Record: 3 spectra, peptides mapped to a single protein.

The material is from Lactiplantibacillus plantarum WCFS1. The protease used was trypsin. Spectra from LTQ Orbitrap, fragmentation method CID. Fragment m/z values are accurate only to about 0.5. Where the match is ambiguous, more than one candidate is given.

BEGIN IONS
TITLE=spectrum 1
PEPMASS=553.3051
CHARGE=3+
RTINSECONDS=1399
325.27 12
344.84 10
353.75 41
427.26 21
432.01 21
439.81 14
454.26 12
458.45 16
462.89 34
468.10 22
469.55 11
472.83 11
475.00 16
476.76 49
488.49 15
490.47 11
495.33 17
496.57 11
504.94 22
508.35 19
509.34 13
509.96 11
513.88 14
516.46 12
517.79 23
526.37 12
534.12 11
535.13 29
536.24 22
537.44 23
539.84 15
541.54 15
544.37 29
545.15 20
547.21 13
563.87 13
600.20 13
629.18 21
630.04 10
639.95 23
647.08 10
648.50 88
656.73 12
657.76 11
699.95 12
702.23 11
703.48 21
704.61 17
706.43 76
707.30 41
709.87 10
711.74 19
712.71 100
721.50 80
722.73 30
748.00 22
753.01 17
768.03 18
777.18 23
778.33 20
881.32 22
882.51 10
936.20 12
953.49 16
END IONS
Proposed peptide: YAQYNKIAPTYVVK
Confidence: firm
Explained peaks: {"712.71": "y12++", "648.50": "y11++", "706.43": "y6", "476.76": "b8++", "707.30": "y6 isotope", "353.75": "y6++", "777.18": "y7", "881.32": "b7", "508.35": "y4", "509.96": "y9++", "882.51": "b7 isotope"}

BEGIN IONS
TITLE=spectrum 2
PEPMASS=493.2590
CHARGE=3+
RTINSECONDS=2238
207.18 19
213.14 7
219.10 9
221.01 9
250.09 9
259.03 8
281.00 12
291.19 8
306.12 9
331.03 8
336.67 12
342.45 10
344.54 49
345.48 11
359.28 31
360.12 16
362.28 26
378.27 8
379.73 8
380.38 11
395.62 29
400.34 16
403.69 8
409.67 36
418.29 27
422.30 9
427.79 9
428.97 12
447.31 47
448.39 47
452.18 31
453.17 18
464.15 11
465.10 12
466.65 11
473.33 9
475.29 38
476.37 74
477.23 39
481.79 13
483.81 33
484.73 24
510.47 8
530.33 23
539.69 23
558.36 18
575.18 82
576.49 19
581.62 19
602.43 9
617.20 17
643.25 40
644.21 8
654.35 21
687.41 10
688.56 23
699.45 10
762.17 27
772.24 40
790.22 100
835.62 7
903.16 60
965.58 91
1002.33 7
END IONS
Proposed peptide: LDADDIFLVNSQK
Confidence: firm
Explained peaks: {"790.22": "b7", "575.18": "y5", "476.37": "y4", "344.54": "y6++", "643.25": "b6", "452.18": "b8++", "395.62": "b7++", "418.29": "y7++", "362.28": "y3", "530.33": "b5", "688.56": "y6", "602.43": "b11++", "644.21": "b6 isotope", "835.62": "y7", "1002.33": "b9"}

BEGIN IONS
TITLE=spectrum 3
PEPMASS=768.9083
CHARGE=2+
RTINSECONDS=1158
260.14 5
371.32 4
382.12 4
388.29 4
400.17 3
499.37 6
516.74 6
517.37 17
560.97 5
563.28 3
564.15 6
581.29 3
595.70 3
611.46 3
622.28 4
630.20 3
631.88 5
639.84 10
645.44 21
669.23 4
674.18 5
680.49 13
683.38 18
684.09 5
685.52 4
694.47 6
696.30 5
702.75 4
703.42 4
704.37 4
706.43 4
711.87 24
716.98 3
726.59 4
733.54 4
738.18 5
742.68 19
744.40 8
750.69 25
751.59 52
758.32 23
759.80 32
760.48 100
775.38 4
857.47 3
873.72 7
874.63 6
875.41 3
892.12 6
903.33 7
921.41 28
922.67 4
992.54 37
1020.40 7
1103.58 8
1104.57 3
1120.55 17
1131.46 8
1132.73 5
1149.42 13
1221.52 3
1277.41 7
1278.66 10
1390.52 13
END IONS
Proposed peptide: NGSGTQAYLKEQLK
Confidence: firm
Explained peaks: {"992.54": "y8", "759.80": "precursor-H2O++", "921.41": "y7", "711.87": "y13++", "758.32": "y6", "645.44": "y5", "683.38": "y12++", "517.37": "y4", "1120.55": "y9", "1390.52": "b13", "1149.42": "b11", "1278.66": "y11", "639.84": "y11++", "1103.58": "y9-NH3", "1131.46": "b11-H2O", "903.33": "y7-H2O", "1020.40": "b10", "1277.41": "b12", "892.12": "b9", "260.14": "y2", "388.29": "y3", "1221.52": "y10", "1104.57": "y9-NH3 isotope", "400.17": "b5-NH3", "611.46": "y10++"}

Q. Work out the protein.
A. Iron chelatin ABC transporter, substrate binding protein (fhuD, F9USL7).

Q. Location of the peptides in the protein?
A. NGSGTQAYLKEQLK (78-91), YAQYNKIAPTYVVK (126-139), LDADDIFLVNSQK (246-258).

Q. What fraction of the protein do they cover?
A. 13% (41 of 309 residues).